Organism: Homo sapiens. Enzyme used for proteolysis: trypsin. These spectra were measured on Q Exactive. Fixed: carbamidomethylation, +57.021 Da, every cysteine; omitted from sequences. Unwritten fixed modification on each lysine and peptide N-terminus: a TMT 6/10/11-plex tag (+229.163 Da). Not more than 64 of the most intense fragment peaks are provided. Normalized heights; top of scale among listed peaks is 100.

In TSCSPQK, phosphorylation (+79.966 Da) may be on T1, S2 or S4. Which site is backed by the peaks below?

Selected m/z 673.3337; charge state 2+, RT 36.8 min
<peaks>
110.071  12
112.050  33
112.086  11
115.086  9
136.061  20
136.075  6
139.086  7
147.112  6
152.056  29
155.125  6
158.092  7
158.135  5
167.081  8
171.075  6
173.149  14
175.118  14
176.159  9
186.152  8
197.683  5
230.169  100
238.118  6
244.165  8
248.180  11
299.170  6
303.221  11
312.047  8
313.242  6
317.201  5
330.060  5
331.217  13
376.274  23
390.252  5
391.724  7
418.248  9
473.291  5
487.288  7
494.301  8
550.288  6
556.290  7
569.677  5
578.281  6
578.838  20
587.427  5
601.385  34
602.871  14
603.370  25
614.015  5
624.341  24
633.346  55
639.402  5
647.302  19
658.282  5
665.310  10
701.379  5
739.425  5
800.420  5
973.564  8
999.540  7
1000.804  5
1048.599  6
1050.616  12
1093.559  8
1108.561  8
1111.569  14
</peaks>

site: S4 | peptide: TSCS(ph)PQK. S4 accounts for b2 at 418.248 and b3 at 578.281, which S2 cannot do. There is a fit between b1 at 331.217, b2 at 418.248 and b3 at 578.281 and S4, and none between b1 at 331.217, b2 at 418.248 and b3 at 578.281 and T1.

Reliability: very likely, 95%
Peaks accounted for:
whole tag 230.169
y3 601.385
p-98^2+ 624.341
y1 376.274
b4-98 647.302
b1 331.217
a1 303.221
b2 418.248
b3 578.281
a3 550.288
a2 390.252